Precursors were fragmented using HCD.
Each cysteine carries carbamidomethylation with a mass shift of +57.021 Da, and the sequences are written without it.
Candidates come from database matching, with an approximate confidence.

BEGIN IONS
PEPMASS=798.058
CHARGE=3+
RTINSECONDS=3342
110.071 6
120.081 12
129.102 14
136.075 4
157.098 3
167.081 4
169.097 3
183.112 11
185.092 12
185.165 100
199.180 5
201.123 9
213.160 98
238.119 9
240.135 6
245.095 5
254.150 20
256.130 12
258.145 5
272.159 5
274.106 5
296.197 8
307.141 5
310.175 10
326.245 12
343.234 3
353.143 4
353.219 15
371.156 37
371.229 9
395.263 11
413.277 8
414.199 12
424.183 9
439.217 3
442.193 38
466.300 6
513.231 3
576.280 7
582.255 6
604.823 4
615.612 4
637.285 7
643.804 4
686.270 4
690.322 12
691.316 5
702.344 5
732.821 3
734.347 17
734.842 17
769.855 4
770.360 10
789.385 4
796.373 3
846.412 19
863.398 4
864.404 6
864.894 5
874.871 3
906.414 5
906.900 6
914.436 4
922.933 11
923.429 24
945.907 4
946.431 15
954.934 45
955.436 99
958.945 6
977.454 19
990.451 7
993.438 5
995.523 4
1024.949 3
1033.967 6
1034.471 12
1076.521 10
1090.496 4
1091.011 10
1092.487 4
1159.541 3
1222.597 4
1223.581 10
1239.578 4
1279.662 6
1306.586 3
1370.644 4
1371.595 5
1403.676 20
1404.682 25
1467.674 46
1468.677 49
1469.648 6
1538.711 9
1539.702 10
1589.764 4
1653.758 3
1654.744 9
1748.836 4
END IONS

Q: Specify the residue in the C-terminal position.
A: Tyrosine, symbol Y.

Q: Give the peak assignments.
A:
y2 +KY 310.175
y3 +E 439.217
y4 +H 576.280
y5 +N 690.322
y6 +V 789.385
y7 +G 846.412
y8 +M 977.454
y9 +V 1076.521
y10 +F 1223.581
y11 +M[Oxidation] 1370.644
y12 +P 1467.674
y12²⁺ 734.347
y13 +A 1538.711
y13²⁺ 769.855
y14 +D 1653.758
y16²⁺ +SA 906.414
y17²⁺ +P 954.934
y18²⁺ +A 990.451
y19²⁺ +S 1033.967
y20²⁺ +I 1090.496
b2 +VI 213.160
b3 +I 326.245
b4 +S 413.277
y12-CH4SO 1403.676
y12-CH4SO²⁺ 702.344
y17-CH4SO²⁺ 922.933
y17-NH3²⁺ 946.431
y19-H2O²⁺ 1024.949
b4-H2O 395.263
b5-H2O 466.300
a2 185.165
internal-GV-CO 129.102
internal-GV 157.098
internal-PS-H2O 167.081
internal-AP 169.097
internal-IS-H2O 183.112
internal-PS 185.092
internal-IS 201.123
internal-SAP-H2O 238.119
internal-EK-H2O 240.135
internal-PM[Oxidation] 245.095
internal-ISA-H2O 254.150
internal-SAP 256.130
internal-EK 258.145
internal-ISA 272.159
internal-PSAD 371.156
internal-PSADA 442.193
immonium H 110.071
immonium F 120.081
immonium Y 136.075
y12²⁺ iso1 734.842
y17²⁺ iso1 955.436
y19²⁺ iso1 1034.471
y12-CH4SO iso1 1404.682
y12 iso1 1468.677
y13 iso1 1539.702

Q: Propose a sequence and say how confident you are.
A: VIISAPSADAPM[Oxidation]FVMGVNHEKY
Confidence: 0.98

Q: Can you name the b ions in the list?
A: b2, b3 and b4.

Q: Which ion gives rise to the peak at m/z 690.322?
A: The peak at m/z 690.322 is assigned to y5, which represents the last 5 residues (NHEKY), charge 1+.